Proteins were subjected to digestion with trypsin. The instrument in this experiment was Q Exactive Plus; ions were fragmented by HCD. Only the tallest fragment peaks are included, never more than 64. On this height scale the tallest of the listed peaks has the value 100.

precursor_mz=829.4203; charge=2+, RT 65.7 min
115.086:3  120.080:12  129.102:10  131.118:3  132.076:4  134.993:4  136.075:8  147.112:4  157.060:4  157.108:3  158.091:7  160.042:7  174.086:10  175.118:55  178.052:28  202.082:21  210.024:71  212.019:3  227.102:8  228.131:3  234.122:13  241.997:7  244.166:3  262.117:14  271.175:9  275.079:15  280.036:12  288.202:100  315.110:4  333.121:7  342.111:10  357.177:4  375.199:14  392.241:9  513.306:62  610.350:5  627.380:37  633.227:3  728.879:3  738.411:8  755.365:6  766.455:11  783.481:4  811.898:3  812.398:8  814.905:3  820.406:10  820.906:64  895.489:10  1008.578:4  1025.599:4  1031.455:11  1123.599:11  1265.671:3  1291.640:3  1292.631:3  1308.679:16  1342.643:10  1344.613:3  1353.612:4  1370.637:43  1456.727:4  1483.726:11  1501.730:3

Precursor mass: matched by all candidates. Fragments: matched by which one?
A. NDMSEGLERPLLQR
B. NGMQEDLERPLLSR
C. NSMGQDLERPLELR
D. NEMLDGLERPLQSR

Candidate C. Matching the b and y ions to the spectrum gives 2 for A, 2 for B, 13 for C and 2 for D.

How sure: confident, 99%
Explained peaks:
m/z 288.202: y2
m/z 820.906: parent-NH3^2
m/z 513.306: y8^2
m/z 175.118: y1
m/z 1370.637: b12
m/z 627.380: y5
m/z 202.082: b2
m/z 1308.679: y11-NH3
m/z 1031.455: b9
m/z 766.455: y6-NH3
m/z 1123.599: y9-NH3
m/z 1483.726: b13
m/z 895.489: y7-NH3
m/z 174.086: a2
m/z 1342.643: a12
m/z 820.406: parent-H2O^2
m/z 271.175: y2-NH3
m/z 158.091: y1-NH3
m/z 333.121: b3
m/z 610.350: y5-NH3
m/z 315.110: b3-H2O
m/z 1008.578: y8-NH3
m/z 1353.612: b12-NH3
m/z 357.177: int QDL
m/z 783.481: y6
m/z 1025.599: y8
m/z 157.108: y1-H2O
m/z 728.879: y12^2
m/z 633.227: b6